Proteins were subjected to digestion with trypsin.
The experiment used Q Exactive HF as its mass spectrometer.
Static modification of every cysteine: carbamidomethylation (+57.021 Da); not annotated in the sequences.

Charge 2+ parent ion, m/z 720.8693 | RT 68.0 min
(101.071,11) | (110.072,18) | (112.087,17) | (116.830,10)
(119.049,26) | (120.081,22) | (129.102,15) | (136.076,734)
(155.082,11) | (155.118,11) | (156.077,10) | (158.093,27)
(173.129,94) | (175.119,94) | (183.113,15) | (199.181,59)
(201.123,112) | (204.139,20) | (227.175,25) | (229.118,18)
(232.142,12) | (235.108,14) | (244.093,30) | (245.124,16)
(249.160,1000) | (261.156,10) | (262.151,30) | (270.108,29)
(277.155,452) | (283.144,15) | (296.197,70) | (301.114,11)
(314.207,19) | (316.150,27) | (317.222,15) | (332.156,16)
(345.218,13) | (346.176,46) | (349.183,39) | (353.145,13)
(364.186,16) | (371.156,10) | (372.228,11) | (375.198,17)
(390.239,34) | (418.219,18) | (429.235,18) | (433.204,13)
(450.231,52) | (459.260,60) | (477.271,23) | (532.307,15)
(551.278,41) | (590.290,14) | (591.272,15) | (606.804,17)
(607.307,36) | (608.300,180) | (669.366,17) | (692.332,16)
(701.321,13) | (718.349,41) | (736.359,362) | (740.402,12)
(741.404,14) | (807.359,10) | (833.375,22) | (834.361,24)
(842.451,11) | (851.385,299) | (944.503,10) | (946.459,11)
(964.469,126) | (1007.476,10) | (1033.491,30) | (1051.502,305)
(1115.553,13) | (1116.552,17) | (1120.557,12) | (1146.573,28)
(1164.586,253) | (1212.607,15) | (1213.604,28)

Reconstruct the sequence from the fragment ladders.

The precursor appears at m/z 720.8693 with charge 2+; its neutral mass is 1439.724 Da.

y ions read from the C-terminal end; the starting point is water plus a proton (19.018):
y1 175.119: +156.101 = R
y2 262.151: +87.032 = S
y3 349.183: +87.032 = S
y4 450.231: +101.048 = T
y5 551.278: +101.047 = T
y6 608.300: +57.022 = G
y7 736.359: +128.059 = Q
y8 851.385: +115.026 = D
y9 964.469: +113.084 = L/I
y10 1051.502: +87.033 = S
y11 1164.586: +113.084 = L/I
Gap between the last y ion and the whole peptide (MH+): 276.15 = a gap that may be L/I + Y (this step gives no order)

We read the b series from the N-terminus, starting from a proton (1.007):
b2 277.155: +276.148 = a gap that may be L/I + Y (this step gives no order)
b3 390.239: +113.084 = L/I
b4 477.271: +87.032 = S

That gives (276.148 Da)LSLDQGTTSSR; these steps do not settle the rest. I and L are not distinguished.

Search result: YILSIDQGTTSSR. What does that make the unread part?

- YI: calculated 276.147, observed 276.148
Its calculated mass is 1439.726 Da, and the precursor gives 1439.724.

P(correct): 99%
Identified fragments:
175.119: y1
262.151: y2
349.183: y3
450.231: y4
551.278: y5
608.300: y6
736.359: y7
851.385: y8
964.469: y9
1051.502: y10
1164.586: y11
277.155: b2
390.239: b3
477.271: b4
158.093: y1-NH3
245.124: y2-NH3
332.156: y3-NH3
433.204: y4-NH3
590.290: y6-H2O
591.272: y6-NH3
718.349: y7-H2O
833.375: y8-H2O
834.361: y8-NH3
946.459: y9-H2O
1033.491: y10-H2O
1146.573: y11-H2O
372.228: b3-H2O
459.260: b4-H2O
249.160: a2
173.129: internal LS-CO
183.113: internal LS-H2O
199.181: internal IL-CO
201.123: internal LS
227.175: internal IL
229.118: internal ID
244.093: internal DQ
296.197: internal ILS-H2O
301.114: internal DQG
314.207: internal ILS
316.150: internal SID
429.235: internal LSID
101.071: immonium Q
112.087: immonium R-NH3
136.076: immonium Y